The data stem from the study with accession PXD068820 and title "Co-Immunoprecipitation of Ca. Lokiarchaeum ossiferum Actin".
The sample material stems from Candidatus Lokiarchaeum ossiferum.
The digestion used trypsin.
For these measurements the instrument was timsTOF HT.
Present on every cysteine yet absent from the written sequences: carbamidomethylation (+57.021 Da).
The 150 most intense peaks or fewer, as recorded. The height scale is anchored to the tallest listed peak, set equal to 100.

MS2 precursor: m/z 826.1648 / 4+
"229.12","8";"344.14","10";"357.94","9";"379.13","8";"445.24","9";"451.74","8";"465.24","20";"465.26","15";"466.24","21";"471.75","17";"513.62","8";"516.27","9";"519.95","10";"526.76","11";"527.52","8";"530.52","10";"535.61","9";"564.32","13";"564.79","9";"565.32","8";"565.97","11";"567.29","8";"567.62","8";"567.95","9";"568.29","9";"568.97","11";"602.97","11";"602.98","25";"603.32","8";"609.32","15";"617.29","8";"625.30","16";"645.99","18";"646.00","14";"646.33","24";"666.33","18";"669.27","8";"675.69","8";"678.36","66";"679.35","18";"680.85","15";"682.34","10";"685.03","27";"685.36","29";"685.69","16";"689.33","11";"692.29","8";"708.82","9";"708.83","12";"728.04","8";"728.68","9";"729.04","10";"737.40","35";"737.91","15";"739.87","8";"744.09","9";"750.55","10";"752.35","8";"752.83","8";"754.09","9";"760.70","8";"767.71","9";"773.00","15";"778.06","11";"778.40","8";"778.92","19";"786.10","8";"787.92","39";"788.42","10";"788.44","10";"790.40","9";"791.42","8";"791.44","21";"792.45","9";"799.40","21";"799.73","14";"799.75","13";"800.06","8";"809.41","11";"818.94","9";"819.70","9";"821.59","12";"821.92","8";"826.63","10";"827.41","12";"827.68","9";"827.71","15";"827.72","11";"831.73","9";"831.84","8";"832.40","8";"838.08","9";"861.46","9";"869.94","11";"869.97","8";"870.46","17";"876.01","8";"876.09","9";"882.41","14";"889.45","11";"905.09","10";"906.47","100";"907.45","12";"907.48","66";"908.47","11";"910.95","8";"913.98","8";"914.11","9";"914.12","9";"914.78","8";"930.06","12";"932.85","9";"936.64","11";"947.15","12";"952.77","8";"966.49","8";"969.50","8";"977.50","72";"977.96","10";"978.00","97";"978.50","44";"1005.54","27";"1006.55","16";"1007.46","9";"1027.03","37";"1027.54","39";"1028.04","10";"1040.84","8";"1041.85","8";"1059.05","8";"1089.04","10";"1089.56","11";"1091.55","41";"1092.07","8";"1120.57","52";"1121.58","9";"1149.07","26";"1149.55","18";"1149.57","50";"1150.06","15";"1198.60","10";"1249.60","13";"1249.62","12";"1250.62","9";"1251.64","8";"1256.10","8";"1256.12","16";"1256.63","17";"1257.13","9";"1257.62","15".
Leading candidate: MVEVGRHPNINLLTYSEVEDVDLNVGNFK [very high, 99%]
Mods: none; Elemental formula: C145H229N39O47S; Theoretical neutral mass: 3300.6449 Da; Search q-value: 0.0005; From protein: CoB--CoM heterodisulfide reductase iron-sulfur subunit A (NEF87_002030, A0ABY6HQG4); Protein's organism: Candidatus Lokiarchaeum; Precursor neutral mass: 3300.630 Da; Order not fixed by the main ion series: M1-H7, N9-L12, Y15-E17, G26-K29
Annotation: 229.12 internal-VE, 465.24 y4, 564.32 y5, 565.32 y5 isotope, 625.30 y11++, 666.33 y12-NH3++, 678.36 y6, 680.85 b12++, 685.03 b18+++, 685.36 b18+++ isotope, 685.69 b18+++ 2nd isotope, 728.04 b19+++, 737.40 b13++, 737.91 b13++ isotope, 778.92 b14-H2O++, 787.92 b14++, 788.42 b14++ isotope, 791.44 y7, 792.45 y7 isotope, 799.40 b21+++, 799.73 b21+++ isotope, 800.06 b21+++ 2nd isotope, 809.41 b7, 906.47 b8, 907.48 b8 isotope, 977.50 b17++, 978.00 b17++ isotope, 978.50 b17++ 2nd isotope, 1005.54 y9, 1027.03 b18++, 1027.54 b18++ isotope, 1028.04 b18++ 2nd isotope, 1091.55 b19++, 1120.57 y10, 1121.58 y10 isotope, 1149.07 b20++, 1149.57 b20++ isotope, 1150.06 b20++ 2nd isotope, 1198.60 b21++, 1249.60 y11, 1256.12 b22++, 1256.63 b22++ isotope, 1257.13 b22++ 2nd isotope, 1257.62 b22++ 3rd isotope